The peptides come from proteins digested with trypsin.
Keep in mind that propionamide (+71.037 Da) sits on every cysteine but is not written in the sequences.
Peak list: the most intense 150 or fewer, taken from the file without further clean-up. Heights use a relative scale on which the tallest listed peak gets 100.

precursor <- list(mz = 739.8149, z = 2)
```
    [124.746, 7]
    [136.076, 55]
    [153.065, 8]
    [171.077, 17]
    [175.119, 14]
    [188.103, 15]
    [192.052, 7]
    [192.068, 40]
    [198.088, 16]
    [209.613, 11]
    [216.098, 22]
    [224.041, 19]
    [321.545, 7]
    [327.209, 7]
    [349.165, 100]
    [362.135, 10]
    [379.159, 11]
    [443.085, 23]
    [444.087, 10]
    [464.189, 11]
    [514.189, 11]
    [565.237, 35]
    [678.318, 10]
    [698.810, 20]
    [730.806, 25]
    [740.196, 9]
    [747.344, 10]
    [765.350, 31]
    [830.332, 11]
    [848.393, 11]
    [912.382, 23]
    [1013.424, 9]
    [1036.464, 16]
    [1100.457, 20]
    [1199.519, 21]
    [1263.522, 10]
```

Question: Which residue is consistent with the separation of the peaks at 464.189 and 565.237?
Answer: The step is 101.048; threonine (T) has residue mass 101.048 and matches it.

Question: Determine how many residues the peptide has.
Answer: Length: 12 residues.

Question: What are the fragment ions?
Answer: y_1 175.119, y_2 349.165, y_3 464.189, y_4 565.237, y_5 678.318, y_6 765.350, y_7 912.382, y_8 1013.424, y_9 1100.457, y_10 1263.522, b_2 216.098, b_3 379.159, y_6-H2O 747.344, y_9-CH4SO 1036.464, y_10-CH4SO 1199.519, b_2-H2O 198.088, b_3-NH3 362.135, a_2 188.103, prec-H2O 2+ 730.806, imm(Y) 136.076

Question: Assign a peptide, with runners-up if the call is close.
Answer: QSYSTM(ox)SITDCR
Certainty: very high, 99%